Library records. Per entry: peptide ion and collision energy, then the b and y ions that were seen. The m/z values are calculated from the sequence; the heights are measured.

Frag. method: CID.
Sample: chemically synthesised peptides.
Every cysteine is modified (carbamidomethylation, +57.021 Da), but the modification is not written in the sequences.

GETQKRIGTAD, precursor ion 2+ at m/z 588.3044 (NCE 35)
187.07 4 b2
205.08 4 y2
288.12 9 b3
306.13 4 y3
363.15 5 y4
407.23 3 b7 2+
435.74 28 b8 2+
444.75 6 y8 2+
476.24 28 y5
486.27 41 b9 2+
495.27 100 y9 2+
521.79 48 b10 2+
544.27 8 b5
559.79 14 y10 2+
632.34 44 y6
700.37 28 b6
760.43 30 y7
813.46 17 b7
870.48 14 b8
888.49 11 y8
971.53 5 b9
989.54 9 y9

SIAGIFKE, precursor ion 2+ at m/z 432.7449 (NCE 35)
148.06 9 y1
201.12 32 b2
272.16 9 b3
276.16 5 y2
329.18 3 b4
332.69 4 y6 2+
359.22 5 b7 2+
389.23 2 y7 2+
423.22 32 y3
442.27 5 b5
536.31 4 y4
589.33 6 b6
593.33 18 y5
664.37 100 y6
717.43 21 b7

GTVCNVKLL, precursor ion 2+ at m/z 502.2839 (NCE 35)
159.08 3 b2
245.19 56 y2
258.14 3 b3
373.28 48 y3
373.72 17 y6 2+
380.19 8 b7 2+
418.18 9 b4
423.25 95 y7 2+
436.74 47 b8 2+
472.35 13 y4
473.77 22 y8 2+
532.22 5 b5
586.39 27 y5
631.29 48 b6
746.42 48 y6
759.38 55 b7
845.49 12 y7
872.47 100 b8

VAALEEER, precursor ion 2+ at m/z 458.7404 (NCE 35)
171.11 27 b2
175.12 3 y1
242.15 21 b3
304.16 6 y2
338.17 1 y5 2+
355.23 18 b4
373.69 11 y6 2+
409.21 3 y7 2+
433.20 18 y3
484.28 6 b5
562.25 55 y4
613.32 4 b6
675.33 33 y5
742.36 2 b7
746.37 100 y6
817.41 14 y7